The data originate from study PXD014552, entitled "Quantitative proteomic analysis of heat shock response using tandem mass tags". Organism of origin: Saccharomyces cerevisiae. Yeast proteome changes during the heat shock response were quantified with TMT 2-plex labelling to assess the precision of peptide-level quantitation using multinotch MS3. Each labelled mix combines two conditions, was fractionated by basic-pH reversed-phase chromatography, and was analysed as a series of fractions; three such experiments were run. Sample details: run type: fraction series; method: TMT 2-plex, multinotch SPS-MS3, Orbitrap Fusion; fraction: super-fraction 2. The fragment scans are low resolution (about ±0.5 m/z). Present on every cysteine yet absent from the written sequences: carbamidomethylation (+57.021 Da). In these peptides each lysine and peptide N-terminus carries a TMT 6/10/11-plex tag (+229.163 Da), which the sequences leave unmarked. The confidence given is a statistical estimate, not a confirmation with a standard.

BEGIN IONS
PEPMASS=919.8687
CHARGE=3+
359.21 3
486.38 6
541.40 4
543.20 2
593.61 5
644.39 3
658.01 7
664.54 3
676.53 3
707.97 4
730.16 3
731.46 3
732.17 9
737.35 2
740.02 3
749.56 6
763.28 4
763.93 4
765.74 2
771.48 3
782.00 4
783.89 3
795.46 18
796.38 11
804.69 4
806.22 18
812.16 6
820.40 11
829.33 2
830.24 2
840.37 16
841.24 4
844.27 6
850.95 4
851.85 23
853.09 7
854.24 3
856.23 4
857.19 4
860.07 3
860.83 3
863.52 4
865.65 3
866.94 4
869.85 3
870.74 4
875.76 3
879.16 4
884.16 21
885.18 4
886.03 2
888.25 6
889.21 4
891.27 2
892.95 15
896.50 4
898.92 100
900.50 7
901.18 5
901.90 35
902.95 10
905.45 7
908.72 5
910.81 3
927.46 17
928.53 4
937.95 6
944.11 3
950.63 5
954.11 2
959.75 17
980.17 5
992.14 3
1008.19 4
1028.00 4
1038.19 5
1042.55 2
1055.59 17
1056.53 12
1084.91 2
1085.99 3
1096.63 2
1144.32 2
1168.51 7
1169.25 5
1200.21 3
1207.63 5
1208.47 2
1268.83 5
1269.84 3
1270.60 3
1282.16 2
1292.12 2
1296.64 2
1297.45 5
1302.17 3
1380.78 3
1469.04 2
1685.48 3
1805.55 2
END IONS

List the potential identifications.
DGKVLLTEM[+15.9949]QIQSPTAVLIAR, confident

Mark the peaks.
851.85: b11++ | 795.46: b10++ | 959.75: b13++ | 1055.59: y10+ | 927.46: y9+ | 840.37: y8+ | 1056.53: y10+ isotope | 928.53: y9+ isotope | 841.24: y8+ isotope | 359.21: y3+ | 1200.21: b18++ | 1292.12: b20++